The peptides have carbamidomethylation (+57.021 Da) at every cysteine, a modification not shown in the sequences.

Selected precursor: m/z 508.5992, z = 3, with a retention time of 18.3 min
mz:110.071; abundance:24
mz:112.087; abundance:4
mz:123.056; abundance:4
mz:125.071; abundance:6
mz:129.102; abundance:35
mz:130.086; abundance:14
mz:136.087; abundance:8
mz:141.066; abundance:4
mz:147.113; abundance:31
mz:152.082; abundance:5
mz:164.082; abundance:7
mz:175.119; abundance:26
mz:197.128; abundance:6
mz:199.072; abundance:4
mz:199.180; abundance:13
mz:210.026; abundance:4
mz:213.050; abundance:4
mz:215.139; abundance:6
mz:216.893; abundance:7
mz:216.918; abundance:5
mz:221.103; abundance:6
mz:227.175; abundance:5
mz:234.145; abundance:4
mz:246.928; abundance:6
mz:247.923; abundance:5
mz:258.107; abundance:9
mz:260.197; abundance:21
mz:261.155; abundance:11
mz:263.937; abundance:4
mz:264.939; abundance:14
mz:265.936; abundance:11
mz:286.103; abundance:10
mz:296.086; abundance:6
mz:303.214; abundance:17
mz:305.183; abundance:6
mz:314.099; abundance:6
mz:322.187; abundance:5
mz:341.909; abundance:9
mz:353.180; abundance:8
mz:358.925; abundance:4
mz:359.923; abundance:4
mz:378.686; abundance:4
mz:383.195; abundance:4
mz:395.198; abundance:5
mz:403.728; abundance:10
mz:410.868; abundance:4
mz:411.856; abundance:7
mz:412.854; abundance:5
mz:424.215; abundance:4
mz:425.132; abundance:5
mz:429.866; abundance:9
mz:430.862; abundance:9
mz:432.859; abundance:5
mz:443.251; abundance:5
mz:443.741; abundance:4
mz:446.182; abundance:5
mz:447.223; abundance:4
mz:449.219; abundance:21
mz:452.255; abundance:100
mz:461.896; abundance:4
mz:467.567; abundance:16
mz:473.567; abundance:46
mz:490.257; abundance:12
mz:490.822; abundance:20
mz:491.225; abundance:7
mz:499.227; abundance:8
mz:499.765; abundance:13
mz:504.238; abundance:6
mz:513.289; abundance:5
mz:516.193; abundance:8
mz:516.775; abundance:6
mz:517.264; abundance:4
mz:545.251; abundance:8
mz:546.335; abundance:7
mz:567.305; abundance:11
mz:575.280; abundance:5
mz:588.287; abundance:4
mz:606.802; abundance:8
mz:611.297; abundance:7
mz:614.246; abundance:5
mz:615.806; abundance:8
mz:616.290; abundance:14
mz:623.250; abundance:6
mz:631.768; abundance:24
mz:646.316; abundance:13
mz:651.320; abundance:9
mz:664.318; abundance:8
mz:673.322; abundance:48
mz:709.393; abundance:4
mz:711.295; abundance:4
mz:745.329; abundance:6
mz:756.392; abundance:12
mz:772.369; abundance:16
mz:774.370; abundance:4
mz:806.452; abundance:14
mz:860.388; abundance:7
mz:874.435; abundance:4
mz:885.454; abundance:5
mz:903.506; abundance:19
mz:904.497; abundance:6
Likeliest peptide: [+26.0157]-HHVLHDQNVDKR [very low, 35%]; alternatively other [medium, 65%]
Precursor neutral mass: 1522.776 Da
Fragment matches:
110.07	imm(H)
112.09	imm(R-NH3)
136.09	a1
164.08	b1
175.12	y1
303.21	y2
383.20	b6^2
447.22	b7^2
504.24	b8^2
513.29	b4
611.30	b10^2
874.44	y7

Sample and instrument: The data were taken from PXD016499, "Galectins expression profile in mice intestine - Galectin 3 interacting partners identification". Species: Mus musculus. The enzyme used for digestion was trypsin. Fragmentation = HCD.